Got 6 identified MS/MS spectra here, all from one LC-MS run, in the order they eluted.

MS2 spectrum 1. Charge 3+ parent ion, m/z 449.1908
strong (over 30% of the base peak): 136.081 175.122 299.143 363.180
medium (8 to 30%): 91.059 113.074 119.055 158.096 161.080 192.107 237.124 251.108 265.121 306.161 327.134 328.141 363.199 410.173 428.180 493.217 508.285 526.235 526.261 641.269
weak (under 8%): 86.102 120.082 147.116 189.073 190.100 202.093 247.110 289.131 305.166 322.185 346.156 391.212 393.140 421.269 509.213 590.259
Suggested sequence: YYTYNDYGMR, 99%
Bonds covered: 7 of 9
Measured neutral mass: 1344.551 Da
Peak identities: y1 (175.12), y2 (306.16), y3 (363.18), y4 (526.24), y5 (641.27), b2 (327.13), b3 (428.18), y1-NH3 (158.10), y2-NH3 (289.13), y3-NH3 (346.16), y4-NH3 (509.21), b3-H2O (410.17), a1 (136.08), a2 (299.14), int(GM) (189.07), int(YT-CO) (237.12), int(YT-H2O) (247.11), int(YT) (265.12), int(YND) (393.14)

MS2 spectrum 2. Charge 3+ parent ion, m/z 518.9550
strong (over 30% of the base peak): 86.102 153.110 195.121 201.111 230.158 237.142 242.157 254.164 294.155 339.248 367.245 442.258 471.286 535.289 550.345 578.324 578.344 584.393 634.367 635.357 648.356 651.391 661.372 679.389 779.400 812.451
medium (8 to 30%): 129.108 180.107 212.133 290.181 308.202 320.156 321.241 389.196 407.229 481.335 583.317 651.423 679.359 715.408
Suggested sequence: RPIPNTPMLGALM(ox)K, 99%
Bonds covered: 9 of 13
Measured neutral mass: 1553.843 Da
Peak identities: y2 (294.16), y3 (407.23), y5 (535.29), y6 (648.36), y7 (779.40), b2 (254.16), b3 (367.25), b5 (578.34), b6 (679.39), y5-CH4SO (471.29), y7-CH4SO (715.41), b2-NH3 (237.14), b6-H2O (661.37), a3 (339.25), a5 (550.35), a6 (651.39), int(PIP) (308.20)

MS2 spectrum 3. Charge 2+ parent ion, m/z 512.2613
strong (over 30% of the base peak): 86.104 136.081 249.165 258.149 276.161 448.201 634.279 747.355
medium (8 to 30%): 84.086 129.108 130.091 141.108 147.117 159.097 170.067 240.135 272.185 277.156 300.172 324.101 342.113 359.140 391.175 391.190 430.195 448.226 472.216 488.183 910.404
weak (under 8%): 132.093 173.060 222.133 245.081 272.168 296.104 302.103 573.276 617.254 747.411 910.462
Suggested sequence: IYLWGDEK, 99%
Bonds covered: 7 of 7
Measured neutral mass: 1022.508 Da
Peak identities: y1 (147.12), y2 (276.16), y3 (391.18), y4 (448.20), y5 (634.28), y6 (747.36), y7 (910.40), b2 (277.16), y1-NH3 (130.09), y2-H2O (258.15), y4-H2O (430.20), y5-NH3 (617.25), a2 (249.17), int(LW) (300.17), int(LWGD) (472.22)

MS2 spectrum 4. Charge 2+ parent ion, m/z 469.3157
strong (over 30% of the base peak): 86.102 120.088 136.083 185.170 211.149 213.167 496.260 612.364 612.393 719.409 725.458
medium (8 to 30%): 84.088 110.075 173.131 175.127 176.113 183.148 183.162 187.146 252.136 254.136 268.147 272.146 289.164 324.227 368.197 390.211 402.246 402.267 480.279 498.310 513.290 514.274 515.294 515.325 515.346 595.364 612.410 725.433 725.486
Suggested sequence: VILPLINR, 99%
Bonds covered: 5 of 7
Measured neutral mass: 936.617 Da
Peak identities: y2 (289.16), y3 (402.25), y4 (515.33), y5 (612.39), y6 (725.46), b2 (213.17), y4-NH3 (498.31), y5-NH3 (595.36), a2 (185.17), int(ILP) (324.23)

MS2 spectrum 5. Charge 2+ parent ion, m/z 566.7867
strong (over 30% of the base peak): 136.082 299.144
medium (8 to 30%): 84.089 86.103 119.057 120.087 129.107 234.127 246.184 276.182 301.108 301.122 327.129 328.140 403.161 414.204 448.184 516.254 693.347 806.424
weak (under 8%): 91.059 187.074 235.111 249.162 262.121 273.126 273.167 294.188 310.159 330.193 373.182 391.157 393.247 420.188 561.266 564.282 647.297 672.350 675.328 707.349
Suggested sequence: YYLGENFKV, 99%
Bonds covered: 4 of 8
Measured neutral mass: 1131.559 Da
Peak identities: y2 (246.18), y3 (393.25), y6 (693.35), y7 (806.42), b2 (327.13), y5-NH3 2+ (310.16), y6-H2O (675.33), a2 (299.14), int(GEN) (301.11), int(ENF) (391.16)

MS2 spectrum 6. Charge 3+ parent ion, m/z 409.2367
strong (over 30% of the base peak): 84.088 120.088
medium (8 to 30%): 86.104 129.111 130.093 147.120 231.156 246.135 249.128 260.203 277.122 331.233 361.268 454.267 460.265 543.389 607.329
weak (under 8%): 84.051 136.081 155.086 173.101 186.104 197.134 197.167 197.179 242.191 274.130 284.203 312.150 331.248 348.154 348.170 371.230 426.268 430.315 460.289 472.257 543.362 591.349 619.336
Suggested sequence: KIETFFEALK, 99%
Bonds covered: 6 of 9
Measured neutral mass: 1224.688 Da
Peak identities: y2 (260.20), y3 (331.23), y4 (460.27), y5 (607.33), b2 (242.19), b3 (371.23), b5 (619.34), b4-H2O (454.27), a5 (591.35)

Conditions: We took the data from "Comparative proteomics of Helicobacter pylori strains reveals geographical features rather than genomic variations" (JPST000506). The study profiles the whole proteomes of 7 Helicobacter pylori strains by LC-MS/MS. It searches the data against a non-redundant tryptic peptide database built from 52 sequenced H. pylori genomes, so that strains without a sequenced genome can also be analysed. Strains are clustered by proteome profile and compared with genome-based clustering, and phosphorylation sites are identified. Digestion was done with trypsin.